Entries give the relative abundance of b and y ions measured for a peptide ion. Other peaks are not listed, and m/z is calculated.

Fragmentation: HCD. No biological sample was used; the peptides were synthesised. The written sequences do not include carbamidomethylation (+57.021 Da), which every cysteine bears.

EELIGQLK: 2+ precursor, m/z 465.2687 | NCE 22
147.113 6 y1
259.092 13 b2
260.197 9 y2
279.684 2 y5++
336.226 10 y6++
372.177 7 b3
388.255 3 y3
445.277 100 y4
485.261 1 b4
558.361 29 y5
671.445 20 y6

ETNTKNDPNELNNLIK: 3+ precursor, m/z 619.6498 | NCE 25
147.113 26 y1
231.098 14 b2
260.197 13 y2
357.729 7 y6++
373.281 5 y3
422.250 2 y7++
446.188 2 b4
479.272 2 y8++
487.324 12 y4
507.728 6 b9++
527.798 90 y9++
572.249 11 b10++
585.312 5 y10++
601.367 88 y5
706.381 32 y12++
714.451 82 y6
756.904 36 y13++
799.376 8 b14++
803.353 24 b7
813.926 100 y14++
843.493 53 y7
864.450 15 y15++
957.536 22 y8
1014.449 4 b9
1054.589 13 y9
1283.659 3 y11

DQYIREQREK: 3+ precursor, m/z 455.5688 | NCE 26
244.093 17 b2
280.661 2 y4++
407.156 2 b3
423.233 7 y6++
479.775 20 y7++
561.307 100 y8++
609.797 2 b9++
625.336 3 y9++

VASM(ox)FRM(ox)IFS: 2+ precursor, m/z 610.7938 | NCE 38
106.050 13 y1
171.113 100 b2
253.118 51 y2
258.145 15 b3
354.679 12 b6++
405.180 3 b4
428.196 26 b7++
484.738 3 b8++
552.249 1 b5
669.339 6 y5
708.350 10 b6
816.407 10 y6
855.385 19 b7
963.443 3 y7
968.469 14 b8
1050.475 7 y8
1121.512 5 y9

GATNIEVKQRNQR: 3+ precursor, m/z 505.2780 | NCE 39
129.066 42 b2
175.119 30 y1
230.114 16 b3
287.164 3 y4++
303.178 7 y2
344.156 4 b4
351.194 7 y5++
407.227 7 b8++
415.241 17 y6++
417.220 11 y3
464.775 56 y7++
529.297 100 y8++
573.322 2 y4
585.839 62 y9++
642.860 47 y10++
693.384 29 y11++
701.380 1 y5
813.446 5 b8